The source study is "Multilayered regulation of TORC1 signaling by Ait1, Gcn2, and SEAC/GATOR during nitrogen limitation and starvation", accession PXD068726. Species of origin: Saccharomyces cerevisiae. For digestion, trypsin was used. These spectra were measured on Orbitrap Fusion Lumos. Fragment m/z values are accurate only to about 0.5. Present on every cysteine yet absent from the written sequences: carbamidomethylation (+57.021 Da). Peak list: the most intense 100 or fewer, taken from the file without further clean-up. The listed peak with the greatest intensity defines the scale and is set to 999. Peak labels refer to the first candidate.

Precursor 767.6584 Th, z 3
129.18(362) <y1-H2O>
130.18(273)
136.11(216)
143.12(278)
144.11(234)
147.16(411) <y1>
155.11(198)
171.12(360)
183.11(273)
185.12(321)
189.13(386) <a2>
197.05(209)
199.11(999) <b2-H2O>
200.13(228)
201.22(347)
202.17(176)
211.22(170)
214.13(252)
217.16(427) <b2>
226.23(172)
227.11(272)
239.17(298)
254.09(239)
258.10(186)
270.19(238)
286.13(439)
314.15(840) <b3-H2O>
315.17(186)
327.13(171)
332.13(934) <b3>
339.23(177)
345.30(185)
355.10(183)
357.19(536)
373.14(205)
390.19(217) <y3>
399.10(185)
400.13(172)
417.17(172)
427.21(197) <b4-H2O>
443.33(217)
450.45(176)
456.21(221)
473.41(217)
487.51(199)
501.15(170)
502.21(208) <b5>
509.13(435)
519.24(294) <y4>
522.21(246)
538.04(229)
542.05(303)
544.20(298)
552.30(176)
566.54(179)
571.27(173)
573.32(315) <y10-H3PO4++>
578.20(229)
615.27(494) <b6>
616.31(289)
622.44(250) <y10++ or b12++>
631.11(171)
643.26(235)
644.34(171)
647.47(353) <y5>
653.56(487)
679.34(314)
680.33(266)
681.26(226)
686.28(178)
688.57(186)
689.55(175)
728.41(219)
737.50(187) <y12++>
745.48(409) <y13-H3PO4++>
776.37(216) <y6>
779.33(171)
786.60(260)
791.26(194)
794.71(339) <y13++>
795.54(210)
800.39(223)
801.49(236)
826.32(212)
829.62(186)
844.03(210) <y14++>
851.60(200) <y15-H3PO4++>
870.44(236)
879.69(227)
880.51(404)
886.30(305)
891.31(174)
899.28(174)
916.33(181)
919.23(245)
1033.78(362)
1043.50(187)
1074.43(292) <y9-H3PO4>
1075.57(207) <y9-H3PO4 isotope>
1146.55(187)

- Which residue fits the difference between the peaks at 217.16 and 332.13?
  The step is 114.97; aspartate (D) has residue mass 115.03 and matches it.

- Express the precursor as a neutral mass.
  Mass (neutral) 2299.953 Da, computed as (m/z − 1.00728) × 3.

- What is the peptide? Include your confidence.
  DTDIGLVNDDANS(ph)DEKENEK (0.99)

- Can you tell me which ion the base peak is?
  m/z 199.11 = b2-H2O; the first 2 residues (DT), charge 1+ after loss of water.

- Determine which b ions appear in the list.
  b2, b3, b5 and b6.

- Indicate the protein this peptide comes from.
  Multiple RNA-binding domain-containing protein 1 (MRD1, Q06106), residues 252 to 271.